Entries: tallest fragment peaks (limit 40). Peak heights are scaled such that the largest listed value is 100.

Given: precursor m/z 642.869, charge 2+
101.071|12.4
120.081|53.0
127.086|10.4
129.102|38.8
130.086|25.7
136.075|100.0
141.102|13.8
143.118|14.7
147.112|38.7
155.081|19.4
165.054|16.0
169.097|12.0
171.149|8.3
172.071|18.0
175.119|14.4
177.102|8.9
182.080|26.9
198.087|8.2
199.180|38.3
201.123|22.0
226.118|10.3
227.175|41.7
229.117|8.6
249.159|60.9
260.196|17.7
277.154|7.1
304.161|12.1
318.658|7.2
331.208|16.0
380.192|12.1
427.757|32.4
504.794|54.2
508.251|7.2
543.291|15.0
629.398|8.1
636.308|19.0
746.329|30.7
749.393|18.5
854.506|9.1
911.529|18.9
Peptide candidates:
- YLPGPQQQIIK (confidence 99%)
Calculated mass: 1283.7238 Da
Matched intensity: 64%
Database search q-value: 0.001
Marked peaks:
ion	m/z
imm. Y	136.08
a2	249.16
y9^2	504.79
int. II	227.18
y1-H2O	129.10
y1	147.11
int. II-CO	199.18
y7^2	427.76
y1-NH3	130.09
int. PG	155.08
int. PGPQQQ	636.31
y8	911.53
y2	260.20
imm. Q	101.07
int. PGPQ	380.19
int. PG-CO	127.09
int. PQ	226.12
y7	854.51
y5	629.40
int. PGPQQ	508.25
b2	277.15

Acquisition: The peptides come from proteins digested with trypsin. Fragmented using HCD.